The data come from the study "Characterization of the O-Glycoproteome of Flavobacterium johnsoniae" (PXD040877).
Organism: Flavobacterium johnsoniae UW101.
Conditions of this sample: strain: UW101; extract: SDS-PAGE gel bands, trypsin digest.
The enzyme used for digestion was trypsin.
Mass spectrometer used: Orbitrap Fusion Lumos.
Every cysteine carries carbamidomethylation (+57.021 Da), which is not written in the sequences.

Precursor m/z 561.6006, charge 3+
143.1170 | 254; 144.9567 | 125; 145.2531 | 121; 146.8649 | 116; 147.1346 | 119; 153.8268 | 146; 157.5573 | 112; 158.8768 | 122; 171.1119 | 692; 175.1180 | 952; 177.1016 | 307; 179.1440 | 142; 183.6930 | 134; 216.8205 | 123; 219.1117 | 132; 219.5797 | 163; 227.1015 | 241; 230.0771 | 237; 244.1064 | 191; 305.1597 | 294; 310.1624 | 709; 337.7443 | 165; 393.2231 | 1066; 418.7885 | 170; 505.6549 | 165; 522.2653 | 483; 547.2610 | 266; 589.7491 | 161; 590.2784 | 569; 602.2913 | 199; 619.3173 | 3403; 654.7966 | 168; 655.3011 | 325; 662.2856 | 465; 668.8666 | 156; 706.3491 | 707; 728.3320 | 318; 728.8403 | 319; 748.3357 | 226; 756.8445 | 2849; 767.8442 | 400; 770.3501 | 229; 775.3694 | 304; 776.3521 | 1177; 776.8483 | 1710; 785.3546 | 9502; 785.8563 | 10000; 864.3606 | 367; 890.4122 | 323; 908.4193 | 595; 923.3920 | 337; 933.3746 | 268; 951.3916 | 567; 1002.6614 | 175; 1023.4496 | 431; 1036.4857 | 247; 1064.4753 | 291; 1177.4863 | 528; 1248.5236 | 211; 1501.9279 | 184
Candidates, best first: {"IGGFERDW[+15.9949]SPEAFR": "good"}
Theoretical neutral mass: 1681.7849 Da; Bonds covered: 12 of 13; Neutral mass: 1681.780 Da; Residues the ladder does not order: A12-F13
Marked peaks:
143.12: a2
171.11: b2
175.12: y1
219.11: internal-AF
227.10: internal-PE
305.16: y2-NH3
310.16: y5(2+)
393.22: y3
522.27: y4
590.28: y9(2+)
602.29: y5-NH3
619.32: y5
654.80: y10(2+)
706.35: y6
728.33: y11(2+)
728.84: y11(2+)+i
748.34: y12-NH3(2+)
756.84: y12(2+)
775.37: b7
776.35: y13-H2O(2+)
776.85: y13-NH3(2+)
785.35: y13(2+)
785.86: y13(2+)+i
890.41: y7-H2O
908.42: y7
1023.45: y8
1036.49: a9
1064.48: b9